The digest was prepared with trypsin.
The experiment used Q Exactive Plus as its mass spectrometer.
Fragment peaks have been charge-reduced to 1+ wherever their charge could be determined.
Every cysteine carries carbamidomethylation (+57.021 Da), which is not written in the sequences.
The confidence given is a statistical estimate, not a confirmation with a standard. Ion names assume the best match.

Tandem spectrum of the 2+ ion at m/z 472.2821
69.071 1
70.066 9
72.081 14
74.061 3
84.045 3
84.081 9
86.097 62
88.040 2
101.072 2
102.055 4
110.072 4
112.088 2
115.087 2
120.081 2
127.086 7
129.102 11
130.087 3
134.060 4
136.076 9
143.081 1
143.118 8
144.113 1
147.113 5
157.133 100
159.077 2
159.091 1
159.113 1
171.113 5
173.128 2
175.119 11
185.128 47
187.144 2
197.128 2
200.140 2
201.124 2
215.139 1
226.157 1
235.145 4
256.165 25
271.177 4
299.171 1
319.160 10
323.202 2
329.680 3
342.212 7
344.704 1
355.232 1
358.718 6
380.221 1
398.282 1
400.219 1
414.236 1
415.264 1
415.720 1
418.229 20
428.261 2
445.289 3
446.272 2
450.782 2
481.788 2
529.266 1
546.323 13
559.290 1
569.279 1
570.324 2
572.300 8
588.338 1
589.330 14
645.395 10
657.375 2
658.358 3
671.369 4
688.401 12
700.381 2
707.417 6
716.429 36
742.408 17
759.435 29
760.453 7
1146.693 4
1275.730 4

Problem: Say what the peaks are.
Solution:
157.133,a2
86.097,Imm-L/I
185.128,b2
759.435,y7
256.165,b3
418.229,y4
742.408,y7-17
72.081,Imm-V
589.330,y5
688.401,y6
129.102,y1-18
319.160,y3
84.081,Imm-K-17
143.118,int. AV-28
572.300,y5-17
342.212,int. AVK[+43.0058]
171.113,int. AV
147.113,y1
271.177,int. VK[+43.0058]
671.369,y6-17
130.087,y1-17
88.040,Imm-D
344.704,y6(2+)
355.232,b4
400.219,y4-18
380.221,y7(2+)

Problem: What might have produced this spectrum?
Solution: ALAVK[+43.0058]VGDK (fairly high)

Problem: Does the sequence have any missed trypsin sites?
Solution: No missed cleavages.

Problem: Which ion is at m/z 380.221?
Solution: The m/z 380.221 peak is y7(2+), meaning the last 7 residues (AVKVGDK), charge 2+.